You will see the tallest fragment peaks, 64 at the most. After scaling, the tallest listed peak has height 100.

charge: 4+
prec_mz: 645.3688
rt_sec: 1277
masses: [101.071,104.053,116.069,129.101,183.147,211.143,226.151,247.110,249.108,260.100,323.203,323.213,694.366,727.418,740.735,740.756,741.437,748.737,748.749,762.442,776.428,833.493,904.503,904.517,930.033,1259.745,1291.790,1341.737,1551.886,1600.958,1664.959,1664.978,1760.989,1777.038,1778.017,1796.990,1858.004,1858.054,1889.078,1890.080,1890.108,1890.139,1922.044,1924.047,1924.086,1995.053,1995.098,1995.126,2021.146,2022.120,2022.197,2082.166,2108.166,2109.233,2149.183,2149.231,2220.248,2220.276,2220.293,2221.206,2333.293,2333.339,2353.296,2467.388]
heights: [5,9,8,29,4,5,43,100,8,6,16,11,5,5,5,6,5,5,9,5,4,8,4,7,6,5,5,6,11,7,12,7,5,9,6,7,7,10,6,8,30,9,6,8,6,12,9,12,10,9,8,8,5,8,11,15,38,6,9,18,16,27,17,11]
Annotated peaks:
ion	m/z
y2	247.110
y21	2353.296
b2	226.151
b3	323.203
b17	1889.078
Q immonium	101.071
M immonium	104.053
b17 isotope	1890.080
Assignment: PKPPKPVSKM(ox)RMATPLLMQALPM
Probability: 20%
Next best: PKPPKPVSKMRM(ox)ATPLLMQALPM (20%); PKPPKPVSKMRMATPLLM(ox)QALPM (15%); something else (45%)
Same sequence; the site is what is uncertain.
Observed mass: 2577.446 Da

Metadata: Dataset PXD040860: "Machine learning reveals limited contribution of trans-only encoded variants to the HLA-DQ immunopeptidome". Sample species: Homo sapiens. Conditions of this sample: run type: fraction series; strain: IHW09023; material: HLA-homozygous B lymphoblastoid cells; medium: RPMI with 15% fetal bovine serum and sodium pyruvate; extract: HLA-DQ-bound peptides (SPVL3 antibody affinity eluate); fraction: RP-HPLC fraction 24. Measurement was carried out with no protease digestion. The mass spectrometer was TripleTOF 5600.